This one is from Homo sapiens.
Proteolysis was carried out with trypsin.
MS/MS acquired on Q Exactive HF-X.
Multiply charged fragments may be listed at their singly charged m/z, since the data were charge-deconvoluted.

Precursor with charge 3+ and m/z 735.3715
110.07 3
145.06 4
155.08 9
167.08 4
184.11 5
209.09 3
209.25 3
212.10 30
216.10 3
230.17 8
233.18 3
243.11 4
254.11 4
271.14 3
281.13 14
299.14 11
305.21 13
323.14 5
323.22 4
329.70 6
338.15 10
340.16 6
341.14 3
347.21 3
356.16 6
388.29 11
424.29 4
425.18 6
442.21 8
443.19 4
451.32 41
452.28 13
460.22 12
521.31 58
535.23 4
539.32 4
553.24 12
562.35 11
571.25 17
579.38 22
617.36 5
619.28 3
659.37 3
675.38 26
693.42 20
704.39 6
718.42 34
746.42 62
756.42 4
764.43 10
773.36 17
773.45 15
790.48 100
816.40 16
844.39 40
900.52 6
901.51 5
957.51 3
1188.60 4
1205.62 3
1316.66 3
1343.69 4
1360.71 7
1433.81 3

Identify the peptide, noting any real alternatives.
(+304.21)-FS(+79.97)PGAPGGSGSQPNQK(+304.21) - very high

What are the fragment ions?
internal GS = 145.06 | internal PG = 155.08 | internal PN-CO = 184.11 | internal PN = 212.10 | internal SQ = 216.10 | internal NQ = 243.11 | internal PGGS = 299.14 | tag ion = 305.21 | internal QPN = 340.16 | y3++ = 347.21 | internal PGGSG = 356.16 | a1 = 424.29 | internal PGGSGS = 443.19 | y1 = 451.32 | b1 = 452.28 | b2-H3PO4 = 521.31 | y2-NH3 = 562.35 | y2 = 579.38 | b2 = 619.28 | b4-H3PO4 = 675.38 | y3 = 693.42 | b5-H3PO4 = 746.42 | b4 = 773.36 | y4-NH3 = 773.45 | y4 = 790.48 | a5 = 816.40 | b5 = 844.39 | y5-NH3 = 901.51 | b8-H3PO4 = 957.51 | b11-H3PO4 = 1188.60 | b12-H3PO4 = 1316.66 | y11-NH3 = 1343.69 | y11 = 1360.71

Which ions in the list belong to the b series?
b1, b2, b4 and b5.

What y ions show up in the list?
y1, y2, y3, y4 and y11.